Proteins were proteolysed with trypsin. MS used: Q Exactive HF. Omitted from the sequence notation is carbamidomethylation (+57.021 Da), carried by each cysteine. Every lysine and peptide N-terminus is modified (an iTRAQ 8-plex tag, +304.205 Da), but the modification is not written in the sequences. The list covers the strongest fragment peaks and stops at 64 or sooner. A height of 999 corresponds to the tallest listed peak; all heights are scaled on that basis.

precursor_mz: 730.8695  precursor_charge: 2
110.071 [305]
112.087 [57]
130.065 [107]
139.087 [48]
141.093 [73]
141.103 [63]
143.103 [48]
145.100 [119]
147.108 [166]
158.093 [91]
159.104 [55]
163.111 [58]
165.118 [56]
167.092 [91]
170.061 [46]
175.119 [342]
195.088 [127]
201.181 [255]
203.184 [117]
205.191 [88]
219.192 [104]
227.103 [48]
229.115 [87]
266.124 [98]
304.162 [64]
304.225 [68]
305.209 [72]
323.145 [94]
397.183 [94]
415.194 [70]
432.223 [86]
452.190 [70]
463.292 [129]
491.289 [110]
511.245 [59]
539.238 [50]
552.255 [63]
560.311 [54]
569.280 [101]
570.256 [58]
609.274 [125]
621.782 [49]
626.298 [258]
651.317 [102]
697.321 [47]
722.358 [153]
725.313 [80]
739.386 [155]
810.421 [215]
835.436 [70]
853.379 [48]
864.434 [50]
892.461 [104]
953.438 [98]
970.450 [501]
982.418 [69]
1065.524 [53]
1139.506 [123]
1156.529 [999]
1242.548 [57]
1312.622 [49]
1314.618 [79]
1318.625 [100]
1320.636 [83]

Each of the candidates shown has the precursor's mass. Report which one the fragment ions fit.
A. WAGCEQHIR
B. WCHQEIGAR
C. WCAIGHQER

WCAIGHQER, labeled C.

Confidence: 99%
Fragment ions:
970.450: y8
175.119: y1
110.071: Imm-H
626.298: y5
810.421: y7
739.386: y6
722.358: b3
463.292: a1
195.088: GH internal
609.274: y5-NH3
491.289: b1
892.461: b5
651.317: b2
569.280: y4
953.438: y8-NH3
266.124: HQ internal
323.145: GHQ internal
158.093: y1-NH3
167.092: GH-CO internal
432.223: y3
305.209: whole tag
415.194: y3-NH3
452.190: GHQE internal
835.436: b4
304.162: y2
552.255: y4-NH3
112.087: Imm-R-NH3